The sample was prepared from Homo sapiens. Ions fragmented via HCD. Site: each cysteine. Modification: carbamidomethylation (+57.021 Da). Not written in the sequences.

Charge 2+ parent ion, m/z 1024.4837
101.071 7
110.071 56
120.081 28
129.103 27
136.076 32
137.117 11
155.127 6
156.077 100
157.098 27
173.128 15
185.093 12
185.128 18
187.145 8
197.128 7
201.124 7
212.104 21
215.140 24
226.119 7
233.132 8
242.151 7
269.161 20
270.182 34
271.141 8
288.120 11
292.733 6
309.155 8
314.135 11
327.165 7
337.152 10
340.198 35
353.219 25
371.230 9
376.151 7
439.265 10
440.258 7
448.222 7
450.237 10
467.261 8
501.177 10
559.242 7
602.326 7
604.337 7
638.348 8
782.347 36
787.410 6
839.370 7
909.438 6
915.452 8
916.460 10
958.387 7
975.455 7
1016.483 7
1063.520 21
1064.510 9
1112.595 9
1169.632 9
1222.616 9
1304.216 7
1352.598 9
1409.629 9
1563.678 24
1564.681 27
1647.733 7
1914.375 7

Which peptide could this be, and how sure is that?
  GVLTNPNCEFEANYVAIH - 99%

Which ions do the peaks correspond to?
110.071	imm(H)
120.081	imm(F)
129.103	a2
136.076	imm(Y)
156.077	y1
157.098	b2
185.128	int AI
187.145	int LT-CO
197.128	int LT-H2O
212.104	int NP
215.140	int LT
269.161	y2
270.182	b3
340.198	y3
353.219	b4-H2O
371.230	b4
439.265	y4
448.222	int ANYV
467.261	b5-H2O
501.177	int PNCE
602.326	y5
782.347	y13²⁺
787.410	y7
839.370	y14²⁺
916.460	y8
1063.520	y9
1352.598	y11
1563.678	y13
1564.681	y13 isotope

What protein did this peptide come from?
Protein O-GlcNAcase (OGA, O60502), residues 309 to 326.

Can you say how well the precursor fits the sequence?
The error is +2.9 ppm, given a calculated m/z of 1024.4807.